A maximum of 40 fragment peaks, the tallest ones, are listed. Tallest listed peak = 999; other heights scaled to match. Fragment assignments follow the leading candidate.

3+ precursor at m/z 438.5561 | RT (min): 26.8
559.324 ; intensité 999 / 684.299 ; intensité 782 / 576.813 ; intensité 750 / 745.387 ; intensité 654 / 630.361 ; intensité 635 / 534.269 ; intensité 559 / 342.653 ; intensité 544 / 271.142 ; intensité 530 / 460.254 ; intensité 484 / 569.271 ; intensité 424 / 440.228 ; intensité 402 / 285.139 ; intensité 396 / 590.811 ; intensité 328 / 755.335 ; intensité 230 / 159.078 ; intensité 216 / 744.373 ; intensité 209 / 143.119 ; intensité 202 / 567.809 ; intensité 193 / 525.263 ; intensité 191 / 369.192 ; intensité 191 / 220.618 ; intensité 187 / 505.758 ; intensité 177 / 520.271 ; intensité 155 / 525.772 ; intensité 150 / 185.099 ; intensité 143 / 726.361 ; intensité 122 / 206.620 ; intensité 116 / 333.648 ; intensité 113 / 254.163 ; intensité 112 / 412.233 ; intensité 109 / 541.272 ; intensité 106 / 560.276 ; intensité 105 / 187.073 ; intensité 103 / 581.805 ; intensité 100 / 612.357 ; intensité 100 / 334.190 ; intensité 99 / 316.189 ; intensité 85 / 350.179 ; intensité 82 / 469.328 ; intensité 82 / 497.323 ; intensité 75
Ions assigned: 460.254 [y4] | 559.324 [y5 +V] | 630.361 [y6 +A] | 745.387 [y7 +D] | 254.163 [b2 +PR] | 369.192 [b3 +D] | 185.099 [b3 2+] | 440.228 [b4 +A] | 220.618 [b4 2+] | 569.271 [b5 +E] | 285.139 [b5 2+] | 684.299 [b6 +D] | 342.653 [b6 2+] | 755.335 [b7 +A] | 505.758 [b9 2+ +VR] | 534.269 [b10 2+ +G] | 590.811 [b11 2+ +L] | 612.357 [y6-H2O] | 333.648 [b6-H2O 2+] | 525.263 [b10-H2O 2+] | 581.805 [b11-H2O 2+] | 412.233 [a4] | 159.078 [DA-CO internal] | 187.073 [DA internal]
Possible sequences:
- PRDAEDAVRGLD: 0.99
PTMs: none
Chemical formula: C53H88N18O21
Error: +7.1 ppm
Bonds covered: 10 of 11
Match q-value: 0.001
Observed mass: 1312.646 Da
Stretches of unproven order: P1-R2

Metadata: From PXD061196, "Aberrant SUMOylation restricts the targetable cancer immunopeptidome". In terms of species, the sample is from Homo sapiens. Conditions of this sample: strain: Karpas-1106P; material: cells (cell line); health: primary mediastinal large B-cell lymphoma; extract: HLA class-I bound peptides (W6/32 immunopurification). The peptides were analyzed without enzymatic digestion. Fragmentation was carried out by HCD, with Q Exactive as the instrument.